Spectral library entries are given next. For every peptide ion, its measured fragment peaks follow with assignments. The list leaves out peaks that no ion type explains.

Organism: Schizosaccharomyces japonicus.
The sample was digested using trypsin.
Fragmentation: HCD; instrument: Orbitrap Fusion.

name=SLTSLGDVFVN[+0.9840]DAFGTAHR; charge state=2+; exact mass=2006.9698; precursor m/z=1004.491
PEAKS
- 173.127 (13) "a2"
- 201.123 (16) "b2"
- 284.163 (11) "b3-H2O"
- 371.195 (18) "b4-H2O"
- 484.265 (11) "y4"
- 541.285 (19) "y5"
- 674.343 (18) "b7"
- 759.389 (34) "y7"
- 874.415 (57) "y8"
- 904.430 (15) "y17++"
- 904.933 (28) "y17++ isotope"
- 989.442 (100) "y9"
- 1088.514 (50) "y10"
- 1235.573 (46) "y11"
- 1236.578 (63) "y11 isotope"
//
Match probability: 0.99

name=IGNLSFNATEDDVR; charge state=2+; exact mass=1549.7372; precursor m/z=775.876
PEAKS
- 274.187 (44) "y2"
- 285.156 (57) "b3"
- 734.333 (49) "y6"
- 805.369 (38) "y7"
- 919.414 (88) "y8"
- 1066.476 (83) "y9"
- 1153.512 (100) "y10"
//
Match probability: 0.99